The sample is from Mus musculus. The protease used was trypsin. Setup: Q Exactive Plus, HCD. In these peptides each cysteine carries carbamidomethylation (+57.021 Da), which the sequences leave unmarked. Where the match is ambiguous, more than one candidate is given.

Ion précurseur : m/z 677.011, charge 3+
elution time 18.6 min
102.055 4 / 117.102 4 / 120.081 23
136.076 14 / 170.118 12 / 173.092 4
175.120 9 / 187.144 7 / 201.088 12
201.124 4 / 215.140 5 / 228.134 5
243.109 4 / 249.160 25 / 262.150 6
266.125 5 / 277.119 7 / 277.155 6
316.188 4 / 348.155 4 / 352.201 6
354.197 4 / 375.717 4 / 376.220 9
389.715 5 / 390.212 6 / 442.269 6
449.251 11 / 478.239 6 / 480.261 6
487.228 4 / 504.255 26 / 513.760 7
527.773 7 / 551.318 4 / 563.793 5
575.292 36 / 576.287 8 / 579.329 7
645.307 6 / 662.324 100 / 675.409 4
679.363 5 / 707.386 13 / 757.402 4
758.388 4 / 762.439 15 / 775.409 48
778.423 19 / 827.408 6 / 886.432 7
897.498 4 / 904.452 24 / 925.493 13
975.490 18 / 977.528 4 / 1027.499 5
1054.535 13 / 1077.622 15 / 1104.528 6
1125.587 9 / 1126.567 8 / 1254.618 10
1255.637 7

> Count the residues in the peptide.
Its length is 17 residues.

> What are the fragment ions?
{"y1 +R": 175.120, "y2 +S": 262.150, "y3 +Q": 390.212, "y4 +N": 504.255, "y5 +A": 575.292, "y6 +S": 662.324, "y7 +L": 775.409, "y8 +E": 904.452, "y9 +A": 975.490, "y10 +E": 1104.528, "b2 +VQ": 228.134, "b3 +K[+86.0368]": 442.269, "b4 +H": 579.329, "b5 +Q": 707.386, "b5(2+)": 354.197, "b6 +A": 778.423, "b6(2+)": 389.715, "b7 +F": 925.493, "b8 +E": 1054.535, "b8(2+)": 527.773, "b10 +AE": 1254.618, "y4-NH3": 487.228, "y7-H2O": 757.402, "y7-NH3": 758.388, "a7": 897.498, "internal EA-CO": 173.092, "internal EA": 201.088, "internal LS": 201.124, "internal NQ": 243.109, "internal HQ": 266.125, "internal FE": 277.119, "internal AFE": 348.155, "internal K[+86.0368]H": 352.201, "internal QK[+86.0368]H": 480.261, "imm. E": 102.055, "imm. F": 120.081}

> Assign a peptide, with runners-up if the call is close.
VQK[+86.0368]HQAFEAELSANQSR (90%)

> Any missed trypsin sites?
No, none.

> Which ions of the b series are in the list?
b2, b3, b4, b5, b6, b7, b8 and b10.